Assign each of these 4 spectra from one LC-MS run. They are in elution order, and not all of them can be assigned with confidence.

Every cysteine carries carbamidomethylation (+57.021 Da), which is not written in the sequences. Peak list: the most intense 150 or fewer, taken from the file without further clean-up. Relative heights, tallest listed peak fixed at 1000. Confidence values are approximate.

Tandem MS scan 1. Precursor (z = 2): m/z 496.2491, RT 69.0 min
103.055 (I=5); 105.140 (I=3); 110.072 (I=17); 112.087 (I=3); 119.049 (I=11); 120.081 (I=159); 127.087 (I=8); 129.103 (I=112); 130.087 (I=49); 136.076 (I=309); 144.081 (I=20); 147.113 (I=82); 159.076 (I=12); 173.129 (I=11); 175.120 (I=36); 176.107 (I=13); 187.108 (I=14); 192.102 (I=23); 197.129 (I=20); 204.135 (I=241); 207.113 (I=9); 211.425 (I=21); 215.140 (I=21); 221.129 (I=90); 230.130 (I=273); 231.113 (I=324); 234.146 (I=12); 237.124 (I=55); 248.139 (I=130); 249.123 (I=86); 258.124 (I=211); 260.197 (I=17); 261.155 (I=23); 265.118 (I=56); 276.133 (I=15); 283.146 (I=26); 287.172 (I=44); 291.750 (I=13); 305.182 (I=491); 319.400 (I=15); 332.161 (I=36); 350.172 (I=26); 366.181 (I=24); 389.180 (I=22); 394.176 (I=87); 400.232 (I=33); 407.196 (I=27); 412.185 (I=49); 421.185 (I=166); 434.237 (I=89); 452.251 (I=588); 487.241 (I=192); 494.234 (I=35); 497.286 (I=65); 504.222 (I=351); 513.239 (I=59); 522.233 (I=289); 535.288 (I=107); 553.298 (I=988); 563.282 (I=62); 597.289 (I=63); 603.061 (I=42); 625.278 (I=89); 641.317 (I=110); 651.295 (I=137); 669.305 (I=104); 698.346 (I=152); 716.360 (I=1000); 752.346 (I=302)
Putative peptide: QFYTFTGK
Match probability: 0.99
Precursor error: +2.6 ppm
Explained intensity: 75%
Fragment ions:
mz,ion
716.360,y_6
553.298,y_5
452.251,y_4
305.182,y_3
231.113,int(TF-H2O)
136.076,imm Y
522.233,b_4-H2O
204.135,y_2
258.124,b_2-H2O
487.241,p-H2O++
421.185,b_3-H2O
120.081,imm F
698.346,y_6-H2O
248.139,a_2
129.103,y_1-H2O
535.288,y_5-H2O
669.305,b_5-H2O
221.129,int(TF-CO)
434.237,y_4-H2O
394.176,int(FYT-H2O)
249.123,int(TF)
147.113,y_1
265.118,int(YT)
237.124,int(YT-CO)
130.087,y_1-NH3
412.185,int(FYT)
287.172,y_3-H2O
350.172,y_6-NH3++
276.133,b_2
187.108,y_2-NH3
159.076,int(TG)

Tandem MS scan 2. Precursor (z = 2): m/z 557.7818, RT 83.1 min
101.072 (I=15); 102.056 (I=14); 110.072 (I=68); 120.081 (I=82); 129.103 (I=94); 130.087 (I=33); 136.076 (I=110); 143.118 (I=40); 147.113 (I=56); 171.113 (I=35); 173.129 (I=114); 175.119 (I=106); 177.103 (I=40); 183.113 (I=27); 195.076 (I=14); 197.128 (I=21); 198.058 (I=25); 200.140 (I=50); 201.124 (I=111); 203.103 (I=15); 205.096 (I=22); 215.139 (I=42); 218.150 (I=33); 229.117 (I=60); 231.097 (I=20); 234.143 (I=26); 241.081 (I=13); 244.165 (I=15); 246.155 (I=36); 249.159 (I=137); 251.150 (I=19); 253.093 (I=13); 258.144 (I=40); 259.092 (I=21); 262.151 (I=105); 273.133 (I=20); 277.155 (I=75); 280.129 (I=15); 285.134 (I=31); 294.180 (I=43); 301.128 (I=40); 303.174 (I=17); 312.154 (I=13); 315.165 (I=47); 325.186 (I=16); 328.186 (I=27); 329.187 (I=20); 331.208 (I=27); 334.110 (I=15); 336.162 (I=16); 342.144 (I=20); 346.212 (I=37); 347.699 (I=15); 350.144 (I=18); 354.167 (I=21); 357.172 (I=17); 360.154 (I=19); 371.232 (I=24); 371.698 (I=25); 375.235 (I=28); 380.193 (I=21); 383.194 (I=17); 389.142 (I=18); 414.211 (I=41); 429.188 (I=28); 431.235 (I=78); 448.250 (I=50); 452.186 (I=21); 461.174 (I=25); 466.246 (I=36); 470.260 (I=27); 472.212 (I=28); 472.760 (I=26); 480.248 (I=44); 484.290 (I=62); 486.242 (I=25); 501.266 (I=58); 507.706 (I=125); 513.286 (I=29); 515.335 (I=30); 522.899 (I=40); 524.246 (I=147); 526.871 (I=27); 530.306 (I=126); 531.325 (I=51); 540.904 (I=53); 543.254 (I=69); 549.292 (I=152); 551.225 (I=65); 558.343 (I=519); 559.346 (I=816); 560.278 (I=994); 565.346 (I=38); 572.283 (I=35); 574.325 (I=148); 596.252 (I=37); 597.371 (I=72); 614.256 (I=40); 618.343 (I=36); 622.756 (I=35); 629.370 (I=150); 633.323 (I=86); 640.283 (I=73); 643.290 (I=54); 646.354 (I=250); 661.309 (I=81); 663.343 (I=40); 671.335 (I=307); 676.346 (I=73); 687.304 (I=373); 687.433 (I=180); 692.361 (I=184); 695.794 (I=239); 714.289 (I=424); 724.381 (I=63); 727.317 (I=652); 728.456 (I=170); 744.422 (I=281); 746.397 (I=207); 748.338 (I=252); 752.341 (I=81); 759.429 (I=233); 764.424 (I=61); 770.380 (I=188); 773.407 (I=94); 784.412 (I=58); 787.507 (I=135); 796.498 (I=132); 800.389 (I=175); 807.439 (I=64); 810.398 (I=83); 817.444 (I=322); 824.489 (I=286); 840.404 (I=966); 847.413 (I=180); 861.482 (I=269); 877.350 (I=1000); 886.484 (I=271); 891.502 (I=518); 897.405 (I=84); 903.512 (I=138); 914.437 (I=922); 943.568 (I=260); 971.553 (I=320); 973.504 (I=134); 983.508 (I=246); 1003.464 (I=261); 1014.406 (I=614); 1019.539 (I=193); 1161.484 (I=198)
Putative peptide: TVNLYFDSR
Match probability: 0.90
Precursor error: +3.2 ppm
Explained intensity: 13%
Fragment ions:
mz,ion
914.437,y_7
687.304,y_5
800.389,y_6
524.246,y_4
173.129,a_2
201.124,b_2
136.076,imm Y
175.119,y_1
262.151,y_2
897.405,y_7-NH3
120.081,imm F
315.165,b_3
183.113,b_2-H2O
360.154,y_3-NH3
Likely co-fragmented peptide: GFVEPDHYVVVGAQR [z=3] - b_2 205.096, y_4 431.235, y_5 530.306, y_6 629.370, y_8 891.502

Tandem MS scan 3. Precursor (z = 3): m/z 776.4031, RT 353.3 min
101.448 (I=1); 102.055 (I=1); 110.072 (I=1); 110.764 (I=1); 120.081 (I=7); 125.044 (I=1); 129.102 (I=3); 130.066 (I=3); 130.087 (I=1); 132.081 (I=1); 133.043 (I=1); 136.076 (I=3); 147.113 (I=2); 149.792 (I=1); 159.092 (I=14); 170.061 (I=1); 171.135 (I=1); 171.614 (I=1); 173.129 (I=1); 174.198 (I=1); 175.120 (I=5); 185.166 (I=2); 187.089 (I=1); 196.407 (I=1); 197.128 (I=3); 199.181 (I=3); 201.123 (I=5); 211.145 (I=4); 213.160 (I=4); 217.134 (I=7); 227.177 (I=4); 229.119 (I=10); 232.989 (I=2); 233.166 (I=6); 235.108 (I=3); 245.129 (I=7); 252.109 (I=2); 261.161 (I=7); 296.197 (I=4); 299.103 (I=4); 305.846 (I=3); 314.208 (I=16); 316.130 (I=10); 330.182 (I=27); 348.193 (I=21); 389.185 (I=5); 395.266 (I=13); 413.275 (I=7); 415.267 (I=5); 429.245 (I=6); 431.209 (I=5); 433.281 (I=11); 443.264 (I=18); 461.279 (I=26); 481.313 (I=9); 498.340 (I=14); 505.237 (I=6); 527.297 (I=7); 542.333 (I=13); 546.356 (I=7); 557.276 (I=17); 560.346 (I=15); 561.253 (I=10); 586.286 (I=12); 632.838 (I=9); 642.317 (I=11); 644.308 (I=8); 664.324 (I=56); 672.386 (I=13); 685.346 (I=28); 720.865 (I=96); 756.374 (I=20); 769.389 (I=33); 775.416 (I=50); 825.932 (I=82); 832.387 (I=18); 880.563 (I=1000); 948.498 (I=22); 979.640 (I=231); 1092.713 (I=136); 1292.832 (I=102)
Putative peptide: KDDAGVVFFPHNLPLPFWEV
Match probability: 0.90
Precursor error: +3.8 ppm
Explained intensity: 15%
Fragment ions:
mz,ion
720.865,b_13++
825.932,b_15++
664.324,b_12++
769.389,b_14++
685.346,b_7
159.092,imm W
586.286,b_6
229.119,y_2-H2O
120.081,imm F
235.108,b_5-H2O++
110.072,imm H
102.055,imm E

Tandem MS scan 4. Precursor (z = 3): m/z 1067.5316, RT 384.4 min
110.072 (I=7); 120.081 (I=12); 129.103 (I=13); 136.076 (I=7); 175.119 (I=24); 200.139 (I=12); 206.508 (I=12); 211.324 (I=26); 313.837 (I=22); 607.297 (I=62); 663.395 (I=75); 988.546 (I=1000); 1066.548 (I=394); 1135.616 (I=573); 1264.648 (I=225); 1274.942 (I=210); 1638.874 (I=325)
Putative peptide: SVDKPTGDDGYGGLLSFVQEFPEVFEIVR
Match probability: 0.60
Fragment ions:
mz,ion
988.546,y_8
1135.616,y_9
1638.874,y_13
1264.648,y_10
663.395,y_5
175.119,y_1
120.081,imm F
136.076,imm Y

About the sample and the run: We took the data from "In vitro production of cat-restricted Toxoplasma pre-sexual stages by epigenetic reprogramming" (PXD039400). The study covers Homo sapiens and Toxoplasma gondii RH. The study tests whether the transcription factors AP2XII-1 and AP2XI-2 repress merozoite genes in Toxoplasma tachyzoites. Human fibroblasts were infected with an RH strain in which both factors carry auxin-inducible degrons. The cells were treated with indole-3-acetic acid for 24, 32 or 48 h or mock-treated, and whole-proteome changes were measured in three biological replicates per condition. Conditions of this sample: strain: RH AP2XII-1 mAID / AP2XI-2 mAID; material: infected human foreskin fibroblast cells; genotype: AP2XII-1 and AP2XI-2 conditional double knockdown (auxin-inducible degron); treatment: indole-3-acetic acid (AP2 depletion); time: 48 h; medium: DMEM with 10% fetal bovine serum. Proteolysis: trypsin. MS/MS acquired on Q Exactive HF.